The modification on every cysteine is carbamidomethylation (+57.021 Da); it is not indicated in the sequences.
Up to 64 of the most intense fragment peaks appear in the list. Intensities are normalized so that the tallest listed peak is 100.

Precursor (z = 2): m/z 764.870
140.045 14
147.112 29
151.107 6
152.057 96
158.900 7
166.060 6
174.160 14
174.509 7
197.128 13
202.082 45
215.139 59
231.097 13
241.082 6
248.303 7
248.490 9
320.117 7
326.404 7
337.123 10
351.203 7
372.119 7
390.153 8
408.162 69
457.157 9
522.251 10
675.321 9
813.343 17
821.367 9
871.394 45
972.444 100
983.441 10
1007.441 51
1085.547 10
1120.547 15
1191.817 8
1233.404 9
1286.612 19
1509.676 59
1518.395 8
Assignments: y1 +K (147.112); y3 +GF (351.203); y8 (871.394); y9 +T (972.444); y10 +L (1085.547); y12 +SN (1286.612); a2 (215.139)
Putative IDs:
* EISNLTSSSMQGFK	probable, 90%
Modifications: none
Chemical formula: C64H105N17O24S
Monoisotopic mass: 1527.7239 Da
Cleavages seen: 6 of 13
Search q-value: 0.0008
Protein match: Mediator of RNA polymerase II transcription subunit 19 (mdt-19, Q9N4F2)
Neutral mass: 1527.725 Da
Stretches of unproven order: E1-I2, S3-N4, S7-Q11, G12-F13

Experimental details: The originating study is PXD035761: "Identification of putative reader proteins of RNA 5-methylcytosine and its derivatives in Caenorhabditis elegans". Species sampled: Caenorhabditis elegans. Proteolytic enzyme: trypsin. Source instrument: Q Exactive. Fragments with a clear isotope pattern were recalculated as singly charged ions.